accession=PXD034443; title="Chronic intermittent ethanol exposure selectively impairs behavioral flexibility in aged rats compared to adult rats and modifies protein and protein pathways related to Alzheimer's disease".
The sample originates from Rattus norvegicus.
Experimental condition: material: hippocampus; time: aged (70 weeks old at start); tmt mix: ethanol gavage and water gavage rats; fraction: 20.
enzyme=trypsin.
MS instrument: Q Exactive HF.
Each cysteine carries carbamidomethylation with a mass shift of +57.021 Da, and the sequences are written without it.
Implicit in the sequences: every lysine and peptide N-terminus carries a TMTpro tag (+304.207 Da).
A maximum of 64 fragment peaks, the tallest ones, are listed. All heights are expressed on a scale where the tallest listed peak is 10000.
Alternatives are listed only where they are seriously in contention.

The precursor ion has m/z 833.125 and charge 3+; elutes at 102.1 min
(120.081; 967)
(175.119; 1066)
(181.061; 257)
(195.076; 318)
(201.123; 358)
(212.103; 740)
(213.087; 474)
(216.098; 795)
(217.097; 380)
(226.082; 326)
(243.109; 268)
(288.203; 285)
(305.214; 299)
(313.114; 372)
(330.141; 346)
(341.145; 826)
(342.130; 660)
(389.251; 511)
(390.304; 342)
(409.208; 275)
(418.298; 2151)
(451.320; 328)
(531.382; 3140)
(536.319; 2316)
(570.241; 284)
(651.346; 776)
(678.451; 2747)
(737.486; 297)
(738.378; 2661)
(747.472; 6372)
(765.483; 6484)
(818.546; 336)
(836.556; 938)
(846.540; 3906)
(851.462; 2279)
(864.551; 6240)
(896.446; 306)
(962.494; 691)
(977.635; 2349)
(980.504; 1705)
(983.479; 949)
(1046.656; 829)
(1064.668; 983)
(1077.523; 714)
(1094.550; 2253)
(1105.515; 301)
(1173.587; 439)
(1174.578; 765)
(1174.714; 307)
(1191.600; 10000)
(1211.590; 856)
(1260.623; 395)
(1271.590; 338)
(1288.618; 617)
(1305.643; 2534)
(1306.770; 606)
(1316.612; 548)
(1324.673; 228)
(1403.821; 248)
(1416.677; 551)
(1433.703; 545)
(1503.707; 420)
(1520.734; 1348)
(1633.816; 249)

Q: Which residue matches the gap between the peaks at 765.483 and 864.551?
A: A gap of 99.068 fits valine (V), residue mass 99.068.

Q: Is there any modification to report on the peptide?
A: No, nothing to report.

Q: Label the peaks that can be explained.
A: 120.081 -> imm. F, 175.119 -> y1+, 201.123 -> int. IS, 212.103 -> int. NP, 216.098 -> int. SQ, 243.109 -> int. QN, 288.203 -> y2+, 305.214 -> whole tag, 330.141 -> int. SQN, 341.145 -> int. PNE, 389.251 -> y3+, 390.304 -> a1+, 418.298 -> b1+, 531.382 -> b2+, 536.319 -> y4+, 651.346 -> y5+, 678.451 -> b3+, 737.486 -> a4+, 738.378 -> y6+, 747.472 -> b4-H2O+, 765.483 -> b4+, 836.556 -> a5+, 846.540 -> b5-H2O+, 851.462 -> y7+, 864.551 -> b5+, 962.494 -> y8-H2O+, 977.635 -> b6+, 980.504 -> y8+, 1046.656 -> b7-H2O+, 1064.668 -> b7+, 1077.523 -> y9-NH3+, 1094.550 -> y9+, 1173.587 -> y10-H2O+, 1174.578 -> y10-NH3+, 1174.714 -> b8-H2O+, 1191.600 -> y10+, 1288.618 -> y11-NH3+, 1305.643 -> y11+, 1306.770 -> b9+, 1403.821 -> b10+, 1416.677 -> y12-NH3+, 1433.703 -> y12+, 1503.707 -> y13-NH3+, 1520.734 -> y13+, 1633.816 -> y14+

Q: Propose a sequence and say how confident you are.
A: LIFSVISQNPNELSDFTLR [very high, 99%]

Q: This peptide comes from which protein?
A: SH3 domain-binding protein 4 (Sh3bp4, Q9JJS5), residues 570 to 588.

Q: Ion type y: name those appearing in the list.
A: y1, y2, y3, y4, y5, y6, y7, y8, y9, y10, y11, y12, y13 and y14.

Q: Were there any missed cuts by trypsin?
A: Count: 0.